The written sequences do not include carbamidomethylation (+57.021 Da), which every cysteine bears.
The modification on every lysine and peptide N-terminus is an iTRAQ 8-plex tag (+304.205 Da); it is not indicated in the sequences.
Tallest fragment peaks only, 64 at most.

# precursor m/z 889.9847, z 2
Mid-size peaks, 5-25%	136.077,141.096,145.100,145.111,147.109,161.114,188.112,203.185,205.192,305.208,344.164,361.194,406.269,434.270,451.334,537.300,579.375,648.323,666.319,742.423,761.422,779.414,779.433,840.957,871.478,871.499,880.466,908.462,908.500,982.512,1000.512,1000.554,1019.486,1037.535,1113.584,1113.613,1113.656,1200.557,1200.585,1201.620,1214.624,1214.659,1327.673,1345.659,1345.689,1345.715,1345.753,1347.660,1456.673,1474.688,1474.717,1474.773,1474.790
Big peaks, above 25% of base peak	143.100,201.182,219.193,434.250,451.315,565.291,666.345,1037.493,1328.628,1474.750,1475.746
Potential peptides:
- EMTLEEYQK - firm
Mass error: +9.4 ppm
Cleavages seen: 8 of 8
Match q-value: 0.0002
Order not fixed by the main ion series: none
Fragment annotation: 451.315 [y1] | 579.375 [y2] | 742.423 [y3] | 871.478 [y4] | 1000.512 [y5] | 1113.613 [y6] | 1214.659 [y7] | 1345.689 [y8] | 434.250 [b1] | 565.291 [b2] | 666.345 [b3] | 779.433 [b4] | 908.462 [b5] | 1037.493 [b6] | 1200.585 [b7] | 1328.628 [b8] | 982.512 [y5-H2O] | 1327.673 [y8-H2O] | 648.323 [b3-H2O] | 761.422 [b4-H2O] | 1019.486 [b6-H2O] | 537.300 [a2] | 880.466 [a5] | 136.077 [immonium Y]

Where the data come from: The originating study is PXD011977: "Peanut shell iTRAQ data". The analysed material came from Arachis hypogaea. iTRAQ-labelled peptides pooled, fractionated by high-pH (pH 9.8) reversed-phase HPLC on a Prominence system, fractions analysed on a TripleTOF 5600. Recorded for this sample: run type: fraction series; material: shell; extract: high-pH reversed-phase peptide fraction; itraq channels: mixed treatment conditions. Digestion protease: trypsin. These spectra were measured on TripleTOF 5600.